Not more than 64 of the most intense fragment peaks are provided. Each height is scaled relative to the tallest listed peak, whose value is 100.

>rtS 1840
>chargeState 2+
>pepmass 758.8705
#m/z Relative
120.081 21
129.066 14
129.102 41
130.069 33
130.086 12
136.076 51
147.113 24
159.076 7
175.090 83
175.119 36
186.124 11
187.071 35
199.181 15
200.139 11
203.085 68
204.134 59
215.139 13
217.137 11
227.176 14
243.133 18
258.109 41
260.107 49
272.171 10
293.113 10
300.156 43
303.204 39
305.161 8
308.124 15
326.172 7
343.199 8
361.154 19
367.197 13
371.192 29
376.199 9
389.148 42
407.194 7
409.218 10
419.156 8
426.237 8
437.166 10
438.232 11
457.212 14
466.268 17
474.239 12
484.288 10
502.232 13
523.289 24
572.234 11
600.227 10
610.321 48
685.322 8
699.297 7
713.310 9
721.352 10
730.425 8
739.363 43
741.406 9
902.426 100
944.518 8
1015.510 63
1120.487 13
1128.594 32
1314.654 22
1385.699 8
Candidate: MAGELLYESGYVGK, 99%
PTMs: none | Chemical formula: C68H105N15O22S | Intensity explained: 79% | Cleavages seen: 13 of 13 | Measured neutral mass: 1515.726 Da | Order not shown by the fragments: none
Fragment ions: int. AG at 129.066 | y1-H2O at 129.102 | y1-NH3 at 130.086 | immonium Y at 136.076 | y1 at 147.113 | int. GE-CO at 159.076 | a2 at 175.090 | y2-H2O at 186.124 | int. GE at 187.071 | int. LL-CO at 199.181 | b2 at 203.085 | y2 at 204.134 | int. EL-CO at 215.139 | int. LL at 227.176 | int. EL at 243.133 | int. AGE at 258.109 | b3 at 260.107 | int. YE at 293.113 | int. GEL at 300.156 | y3 at 303.204 | int. SGY at 308.124 | a4 at 361.154 | int. AGEL at 371.192 | b4 at 389.148 | int. SGYV at 407.194 | int. YESG at 437.166 | y4 at 466.268 | a5 at 474.239 | b5 at 502.232 | y5 at 523.289 | y6 at 610.321 | y7-H2O at 721.352 | y7 at 739.363 | y8 at 902.426 | y9 at 1015.510 | y10 at 1128.594 | y12 at 1314.654 | y13 at 1385.699

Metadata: The proteins had been digested by trypsin. Fragmentation was carried out by HCD, with Q Exactive HF as the instrument.